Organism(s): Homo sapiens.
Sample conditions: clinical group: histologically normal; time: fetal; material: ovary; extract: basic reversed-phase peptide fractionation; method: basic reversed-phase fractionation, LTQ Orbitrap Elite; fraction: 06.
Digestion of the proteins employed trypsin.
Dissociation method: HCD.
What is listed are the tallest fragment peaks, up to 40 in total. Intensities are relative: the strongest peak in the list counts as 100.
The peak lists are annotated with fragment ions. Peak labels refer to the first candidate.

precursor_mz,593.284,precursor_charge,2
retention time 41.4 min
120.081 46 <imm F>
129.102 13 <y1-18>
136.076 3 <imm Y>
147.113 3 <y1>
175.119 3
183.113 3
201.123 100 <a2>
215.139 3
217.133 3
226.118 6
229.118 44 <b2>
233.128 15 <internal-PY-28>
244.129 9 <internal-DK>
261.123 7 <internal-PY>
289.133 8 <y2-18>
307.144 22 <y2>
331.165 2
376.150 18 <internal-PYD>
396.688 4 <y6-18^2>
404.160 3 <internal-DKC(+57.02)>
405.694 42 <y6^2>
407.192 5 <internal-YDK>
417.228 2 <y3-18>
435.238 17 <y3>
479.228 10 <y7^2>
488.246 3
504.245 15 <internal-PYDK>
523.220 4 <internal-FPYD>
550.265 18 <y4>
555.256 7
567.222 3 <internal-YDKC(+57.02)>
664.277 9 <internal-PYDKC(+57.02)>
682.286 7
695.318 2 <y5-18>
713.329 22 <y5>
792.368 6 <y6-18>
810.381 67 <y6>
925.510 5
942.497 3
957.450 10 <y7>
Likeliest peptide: DLFPYDKC(+57.02)K (confident, 99%)
Modifications: carbamidomethylation on C8
Molecular formula: C54H80N12O16S
Theoretical neutral mass: 1184.5536 Da
Cleavages seen: 7 of 8
Protein match: Hepatoma-derived growth factor-related protein 2 (HDGFL2, Q7Z4V5)
Location: 57-65
Species: Homo sapiens
Order taken from the database: D1-L2